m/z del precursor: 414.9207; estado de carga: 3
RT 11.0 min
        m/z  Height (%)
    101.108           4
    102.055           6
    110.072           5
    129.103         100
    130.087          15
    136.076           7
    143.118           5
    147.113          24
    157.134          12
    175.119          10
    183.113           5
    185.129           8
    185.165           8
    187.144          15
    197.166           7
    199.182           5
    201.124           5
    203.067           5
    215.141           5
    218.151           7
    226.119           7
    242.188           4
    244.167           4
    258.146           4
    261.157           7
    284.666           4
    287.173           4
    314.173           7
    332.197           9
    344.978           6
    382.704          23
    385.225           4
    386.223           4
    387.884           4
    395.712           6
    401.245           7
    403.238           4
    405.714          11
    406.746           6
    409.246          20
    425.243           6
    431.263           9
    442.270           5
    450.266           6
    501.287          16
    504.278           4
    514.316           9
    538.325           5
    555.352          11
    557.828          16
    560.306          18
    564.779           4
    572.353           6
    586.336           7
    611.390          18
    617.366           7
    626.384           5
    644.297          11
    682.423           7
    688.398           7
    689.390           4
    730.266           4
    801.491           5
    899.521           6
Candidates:
1) KLAELKEVANK (0.99)
Modified residues: none; Error: +4.8 ppm; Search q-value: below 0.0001; Measured neutral mass: 1241.740 Da
Peak identities: 129.103 -> y1-18, 147.113 -> y1, 409.246 -> p-17(3+), 560.306 -> y5, 501.287 -> y9(2+), 557.828 -> y10(2+), 130.087 -> y1-17, 555.352 -> b5, 431.263 -> y4, 332.197 -> y3, 688.398 -> y6, 314.173 -> int. LAE, 401.245 -> y7(2+), 261.157 -> y2, 425.243 -> b4-17, 406.746 -> b7(2+), 102.055 -> E immonium, 442.270 -> b4, 801.491 -> y7, 538.325 -> b5-17, 242.188 -> b2, 101.108 -> a1

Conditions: The study covers Nitratidesulfovibrio vulgaris str. Hildenborough and Methanococcus maripaludis S2. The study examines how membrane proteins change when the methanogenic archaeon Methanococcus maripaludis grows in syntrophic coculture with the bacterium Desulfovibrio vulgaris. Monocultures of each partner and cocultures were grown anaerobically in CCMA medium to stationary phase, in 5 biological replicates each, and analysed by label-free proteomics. The sample: treatment: monoculture; material: whole cells; medium: CCMA medium, anaerobic, 37 °C; time: stationary phase. Peptides were generated by digestion with trypsin. Mass spectrometer: Orbitrap Exploris 480. Fragmentation method: HCD.